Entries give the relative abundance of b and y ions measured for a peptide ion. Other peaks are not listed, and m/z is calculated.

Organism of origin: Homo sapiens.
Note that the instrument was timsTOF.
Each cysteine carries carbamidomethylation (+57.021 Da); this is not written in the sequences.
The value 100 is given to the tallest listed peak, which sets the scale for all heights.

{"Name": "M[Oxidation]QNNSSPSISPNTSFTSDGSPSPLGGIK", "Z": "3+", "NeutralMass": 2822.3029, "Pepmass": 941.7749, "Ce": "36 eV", "masses": [374.240, 504.187, 584.377, 678.251, 768.461, 775.888, 881.436, 924.952, 1117.053, 1215.622, 1608.696], "heights": [51, 26, 36, 52, 39, 42, 100, 99, 28, 46, 75], "ann": ["y4", "b4", "y6", "b6", "y8", "y16++", "y18++", "y19++", "y23++", "y13", "b15"]}

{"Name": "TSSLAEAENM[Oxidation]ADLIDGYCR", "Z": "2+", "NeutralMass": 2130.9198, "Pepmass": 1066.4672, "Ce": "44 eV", "masses": [335.150, 555.234, 589.283, 670.261, 783.345, 789.362, 896.429, 1011.456, 1050.441, 1082.494, 1121.478, 1229.529, 1349.589, 1462.673], "heights": [100, 75, 77, 44, 56, 38, 57, 22, 31, 25, 32, 45, 37, 29], "ann": ["y2", "y4", "b6", "y5", "y6", "b8", "y7", "y8", "b10", "y9", "b11", "y10", "b13", "b14"]}

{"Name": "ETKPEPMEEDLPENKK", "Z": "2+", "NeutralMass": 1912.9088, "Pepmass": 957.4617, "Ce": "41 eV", "masses": [359.193, 615.346, 728.430, 843.457, 1186.493, 1329.635, 1396.630, 1555.731], "heights": [78, 68, 95, 63, 100, 62, 44, 44], "ann": ["b3", "y5", "y6", "y7", "b10", "y11", "b12", "y13"]}

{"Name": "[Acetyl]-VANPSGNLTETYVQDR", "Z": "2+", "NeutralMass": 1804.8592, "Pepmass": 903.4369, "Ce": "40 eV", "masses": [290.146, 327.166, 418.204, 424.219, 517.273, 680.336, 682.315, 781.384, 795.400, 896.447, 1011.474, 1124.558, 1126.537, 1238.601], "heights": [77, 47, 53, 70, 55, 100, 34, 53, 95, 43, 30, 46, 58, 63], "ann": ["y2", "b3", "y3", "b4", "y4", "y5", "b7", "y6", "b8", "b9", "y8", "y9", "b11", "y10"]}

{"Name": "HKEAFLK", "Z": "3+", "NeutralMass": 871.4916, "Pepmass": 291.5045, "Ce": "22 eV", "masses": [260.197, 266.161, 368.224, 395.204, 407.265, 466.241, 613.309], "heights": [100, 77, 58, 100, 73, 39, 58], "ann": ["y2", "b2", "y6++", "b3", "y3", "b4", "b5"]}

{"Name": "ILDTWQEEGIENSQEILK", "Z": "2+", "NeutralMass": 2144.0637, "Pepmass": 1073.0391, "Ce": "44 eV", "masses": [260.197, 373.281, 443.250, 502.324, 629.329, 630.382, 717.414, 757.388, 831.457, 886.430, 960.500, 1015.473, 1072.495, 1073.584, 1130.605, 1185.579, 1259.648, 1314.621, 1388.690, 1515.696, 1516.749], "heights": [30, 51, 100, 42, 38, 32, 48, 55, 58, 45, 58, 40, 30, 19, 67, 42, 47, 31, 49, 47, 65], "ann": ["y2", "y3", "b4", "y4", "b5", "y5", "y6", "b6", "y7", "b7", "y8", "b8", "b9", "y9", "y10", "b10", "y11", "b11", "y12", "b13", "y13"]}

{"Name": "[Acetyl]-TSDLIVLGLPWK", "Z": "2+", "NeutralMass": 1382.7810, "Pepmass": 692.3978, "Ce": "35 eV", "masses": [333.192, 346.124, 430.245, 459.209, 543.329, 572.293, 600.350, 671.361, 713.434, 784.445, 812.503, 841.467, 925.587, 954.551, 1038.671, 1153.698, 1240.730], "heights": [18, 63, 70, 100, 16, 18, 71, 14, 17, 17, 93, 25, 51, 28, 52, 17, 25], "ann": ["y2", "b3", "y3", "b4", "y4", "b5", "y5", "b6", "y6", "b7", "y7", "b8", "y8", "b9", "y9", "y10", "y11"]}

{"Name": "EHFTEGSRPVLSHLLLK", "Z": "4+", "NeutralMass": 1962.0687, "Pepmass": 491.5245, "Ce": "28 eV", "masses": [260.197, 267.109, 312.216, 351.148, 355.732, 373.281, 414.177, 486.365, 521.241, 570.775, 623.424, 627.317, 660.411, 670.833, 710.456, 724.933, 775.457, 795.905, 823.540], "heights": [51, 48, 47, 53, 69, 62, 36, 99, 49, 59, 100, 20, 80, 81, 29, 63, 41, 70, 23], "ann": ["y2", "b2", "y5++", "b6++", "y6++", "y3", "b3", "y4", "b9++", "b10++", "y5", "b11++", "y12++", "b12++", "y6", "y13++", "y14++", "b14++", "y7"]}